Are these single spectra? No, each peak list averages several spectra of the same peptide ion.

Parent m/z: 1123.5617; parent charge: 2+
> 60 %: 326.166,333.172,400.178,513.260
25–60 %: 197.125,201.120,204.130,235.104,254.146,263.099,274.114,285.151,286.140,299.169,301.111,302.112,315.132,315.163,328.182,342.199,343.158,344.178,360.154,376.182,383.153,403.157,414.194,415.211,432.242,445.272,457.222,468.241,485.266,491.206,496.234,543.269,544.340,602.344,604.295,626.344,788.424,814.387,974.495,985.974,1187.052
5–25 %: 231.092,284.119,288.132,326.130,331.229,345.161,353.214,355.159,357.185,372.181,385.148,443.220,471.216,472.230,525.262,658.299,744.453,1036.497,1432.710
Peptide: LTEAGADGVMIDVWWGLVEGK (0.99)
Share of listed intensity explained: 40%
Protein match: Beta-amylase (BMY1, P55005)
Protein positions: 40-60
Residues the ladder does not order: L1-E3, G8-V9, M10-V13, G16-L17, G20-K21
Assignments: 197.13 b2-18 | 204.13 y2 | 286.14 internal VEG | 288.13 internal GVM | 301.11 internal GADG | 315.16 y3-18 | 326.17 b3-18 | 328.18 internal IDV | 333.17 y3 | 342.20 internal LVE | 343.16 internal ADGV | 344.18 b3 | 357.19 internal WGL | 360.15 internal MID | 403.16 internal DGVM | 415.21 b4 | 432.24 y4 | 472.23 b5 | 525.26 b6-18 | 543.27 b6 | 602.34 y6 | 658.30 b7 | 788.42 y7 | 814.39 b9 | 974.50 y8 | 1432.71 y12

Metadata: Species of origin: Zea mays. The technique used to fragment the peptides was CID.